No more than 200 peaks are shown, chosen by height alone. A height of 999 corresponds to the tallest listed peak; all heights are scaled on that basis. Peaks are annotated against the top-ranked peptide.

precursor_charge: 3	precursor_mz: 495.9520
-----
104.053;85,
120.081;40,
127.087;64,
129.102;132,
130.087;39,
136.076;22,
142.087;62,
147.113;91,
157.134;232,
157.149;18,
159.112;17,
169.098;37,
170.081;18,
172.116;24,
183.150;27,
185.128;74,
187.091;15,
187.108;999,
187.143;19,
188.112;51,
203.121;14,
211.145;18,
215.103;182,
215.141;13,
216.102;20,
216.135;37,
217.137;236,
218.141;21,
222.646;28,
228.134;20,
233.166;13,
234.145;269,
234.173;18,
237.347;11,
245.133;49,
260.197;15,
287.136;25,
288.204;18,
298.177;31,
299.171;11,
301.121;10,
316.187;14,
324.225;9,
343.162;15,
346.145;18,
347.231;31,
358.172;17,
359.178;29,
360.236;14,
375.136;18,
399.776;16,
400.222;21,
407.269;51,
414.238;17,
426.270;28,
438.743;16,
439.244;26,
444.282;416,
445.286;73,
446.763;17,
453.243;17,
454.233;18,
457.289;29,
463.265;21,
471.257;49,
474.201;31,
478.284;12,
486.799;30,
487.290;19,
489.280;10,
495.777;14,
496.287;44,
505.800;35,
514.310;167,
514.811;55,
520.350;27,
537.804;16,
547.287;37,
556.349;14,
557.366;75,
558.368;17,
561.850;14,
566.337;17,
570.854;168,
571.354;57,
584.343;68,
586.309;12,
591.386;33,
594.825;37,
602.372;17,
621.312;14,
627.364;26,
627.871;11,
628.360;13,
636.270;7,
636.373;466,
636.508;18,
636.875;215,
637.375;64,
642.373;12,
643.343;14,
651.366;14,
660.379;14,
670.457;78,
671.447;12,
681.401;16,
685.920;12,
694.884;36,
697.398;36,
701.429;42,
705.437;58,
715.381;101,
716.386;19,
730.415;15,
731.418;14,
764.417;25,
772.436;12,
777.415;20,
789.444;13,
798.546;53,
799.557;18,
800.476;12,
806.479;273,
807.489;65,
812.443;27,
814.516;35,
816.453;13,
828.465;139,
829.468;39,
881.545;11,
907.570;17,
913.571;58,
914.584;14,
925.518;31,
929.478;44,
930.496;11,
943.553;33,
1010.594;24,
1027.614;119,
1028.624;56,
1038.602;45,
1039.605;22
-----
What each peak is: 104.053 immonium M, 129.102 y1-H2O, 130.087 y1-NH3, 147.113 y1, 183.150 int(IP-CO), 187.108 a2, 188.112 a2 isotope, 211.145 int(IP), 215.103 b2, 216.135 y2-H2O, 217.137 int(MI-CO), 218.141 int(MI-CO) isotope, 222.646 y4++, 228.134 int(IN), 234.145 y2, 245.133 int(MI), 298.177 int(PIS), 343.162 int(IND), 346.145 b3, 347.231 y3, 358.172 int(NDK), 359.178 int(MIN), 399.776 y7++, 426.270 y4-H2O, 444.282 y4, 445.286 y4 isotope, 457.289 y8++, 471.257 int(INDK), 474.201 int(MIND), 505.800 y9-NH3++, 514.310 y9++, 514.811 y9++ isotope, 557.366 y5, 558.368 y5 isotope, 561.850 y10-H2O++, 570.854 y10++, 571.354 y10++ isotope, 627.364 y11-H2O++, 627.871 y11-H2O++ isotope, 636.373 y11++, 636.875 y11++ isotope, 637.375 y11++ 2nd isotope, 670.457 y6, 798.546 y7, 913.571 y8, 929.478 b8, 1010.594 y9-NH3, 1027.614 y9, 1028.624 y9 isotope
Likeliest peptide: DVMINDKLIPISK
Chance of being right: 99%
Next best: none in contention
Theoretical neutral mass: 1484.8273 Da
Mass error: +4.7 ppm
Bond coverage: 11 of 12
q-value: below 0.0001
Organism: Cellulophaga lytica
Residues the ladder does not order: D1-V2
Probable second peptide in the scan: VSINMEIVIEKGR/3 at m/z 496.62, with 360.236 y3, 414.238 b4, 489.280 y4, 701.429 y6, 814.516 y7, 943.553 y8

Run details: The study covers Cellulophaga lytica and Pseudosulfitobacter pseudonitzschiae. Sample details: material: cells from agar colonies; medium: RMAR agar (1.2% agar). Peptides were produced with trypsin as the protease. The peptide ions were fragmented by HCD; the mass spectrometer was Orbitrap Exploris 480.